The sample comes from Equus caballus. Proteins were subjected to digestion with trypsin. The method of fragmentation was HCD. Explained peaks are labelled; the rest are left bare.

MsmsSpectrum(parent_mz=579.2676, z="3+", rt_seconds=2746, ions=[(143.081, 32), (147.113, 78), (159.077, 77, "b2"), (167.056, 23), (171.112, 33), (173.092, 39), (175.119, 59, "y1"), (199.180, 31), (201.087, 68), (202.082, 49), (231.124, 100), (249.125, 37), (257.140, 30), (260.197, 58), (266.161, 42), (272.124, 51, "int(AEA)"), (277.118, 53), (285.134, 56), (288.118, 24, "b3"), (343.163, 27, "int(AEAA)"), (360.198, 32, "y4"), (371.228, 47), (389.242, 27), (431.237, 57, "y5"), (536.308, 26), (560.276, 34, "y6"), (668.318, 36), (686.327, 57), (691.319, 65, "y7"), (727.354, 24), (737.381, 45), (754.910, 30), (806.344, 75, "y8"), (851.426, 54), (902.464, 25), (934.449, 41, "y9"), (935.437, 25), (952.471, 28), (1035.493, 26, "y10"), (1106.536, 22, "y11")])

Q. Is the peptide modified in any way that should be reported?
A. The answer is no.

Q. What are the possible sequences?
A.
1. SAEAAAEATKDMEAGAGR: 99%
Likely also present: KHFEGSPTNSNFELK (3+), giving y1 147.11, y2 260.20, b2 266.16, y3 389.24, y4 536.31, b6 686.33, y6 737.38, y7 851.43, y8 952.47